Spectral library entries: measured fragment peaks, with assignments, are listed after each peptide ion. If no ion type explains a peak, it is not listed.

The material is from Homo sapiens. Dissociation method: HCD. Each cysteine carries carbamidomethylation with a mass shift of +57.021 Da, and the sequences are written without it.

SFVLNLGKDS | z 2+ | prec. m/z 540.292
106.050:19 y1, 120.081:160 F immonium, 185.166:112 VL-CO internal, 186.124:203 GK internal, 200.140:67 LN-CO internal,
203.067:18 y2-H2O, 207.114:1000 a2, 213.161:70 VL internal, 221.078:24 y2, 228.135:165 LN internal,
235.109:453 b2, 285.157:31 NLG internal, 299.209:40 LGK internal, 301.152:48 GKD internal, 327.204:77 VLN internal,
334.178:91 b3, 341.220:20 LNL internal, 349.173:83 y3, 388.185:17 y4-H2O, 406.195:155 y4,
414.237:48 y8-H2O 2+, 519.279:63 y5, 616.296:18 y6-NH3, 633.324:69 y6, 746.408:57 y7,
845.479:29 y8
Match probability: 99%

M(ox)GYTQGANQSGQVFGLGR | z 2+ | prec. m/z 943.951
136.077:313 Y immonium, 175.120:85 y1, 205.065:339 b2, 232.142:786 y2, 304.131:98 b3-CH4SO,
340.136:177 a3, 345.228:153 y3, 368.130:669 b3, 402.248:828 y4, 451.169:232 b4-H2O,
469.178:211 b4, 549.319:940 y5, 597.242:162 b5, 648.385:381 y6, 707.285:87 b7-H2O,
833.469:404 y8, 920.504:757 y9, 935.444:149 p-NH3 2+, 1048.554:312 y10, 1145.583:72 y11-NH3,
1162.606:640 y11, 1233.632:293 y12, 1273.627:159 y13-NH3, 1290.660:1000 y13, 1418.712:311 y14
Match probability: 99%